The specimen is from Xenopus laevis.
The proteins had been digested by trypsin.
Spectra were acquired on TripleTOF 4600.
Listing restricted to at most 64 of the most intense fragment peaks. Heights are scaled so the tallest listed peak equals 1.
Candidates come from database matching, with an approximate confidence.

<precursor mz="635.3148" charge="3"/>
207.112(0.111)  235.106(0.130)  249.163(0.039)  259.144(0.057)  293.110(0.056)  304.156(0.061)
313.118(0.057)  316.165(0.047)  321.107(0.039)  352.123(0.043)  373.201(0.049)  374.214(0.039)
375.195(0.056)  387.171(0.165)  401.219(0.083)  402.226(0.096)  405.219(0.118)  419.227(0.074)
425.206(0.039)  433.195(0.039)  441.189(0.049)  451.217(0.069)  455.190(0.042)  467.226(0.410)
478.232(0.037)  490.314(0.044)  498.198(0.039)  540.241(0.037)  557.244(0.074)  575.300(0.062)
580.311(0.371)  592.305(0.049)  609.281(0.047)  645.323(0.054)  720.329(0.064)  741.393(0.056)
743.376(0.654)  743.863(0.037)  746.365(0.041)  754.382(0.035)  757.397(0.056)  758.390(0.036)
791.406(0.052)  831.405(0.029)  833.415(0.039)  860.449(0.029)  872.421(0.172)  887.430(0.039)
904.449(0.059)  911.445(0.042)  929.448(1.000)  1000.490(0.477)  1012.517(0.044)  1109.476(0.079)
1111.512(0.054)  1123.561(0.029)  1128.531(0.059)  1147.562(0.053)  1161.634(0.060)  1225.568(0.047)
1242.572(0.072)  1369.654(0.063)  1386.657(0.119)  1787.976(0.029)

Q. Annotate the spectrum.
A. 304.16 is y2; 467.23 is y3; 580.31 is y4; 743.38 is y5; 872.42 is y6; 929.45 is y7; 1000.49 is y8; 1128.53 is y9; 1242.57 is y10; 419.23 is b4; 904.45 is b9; 1111.51 is y9-NH3; 1225.57 is y10-NH3; 401.22 is b4-H2O; 758.39 is b8-H2O; 887.43 is b9-NH3; 207.11 is internal SF-CO; 235.11 is internal SF

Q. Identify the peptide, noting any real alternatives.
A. AISFVGSNQAGEYIYER
Posterior probability: 99%

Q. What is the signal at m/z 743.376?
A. At m/z 743.376: y5, corresponding to the last 5 residues (YIYER), charge 1+.

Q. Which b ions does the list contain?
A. b4 and b9.

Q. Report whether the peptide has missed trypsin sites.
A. No missed cleavages.

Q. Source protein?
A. Methylmalonate-semialdehyde/malonate-semialdehyde dehydrogenase [acylating], mitochondrial (aldh6a1.L, Q2VPL8), residues 244 to 260 (not unique: other genes encoding it, 3).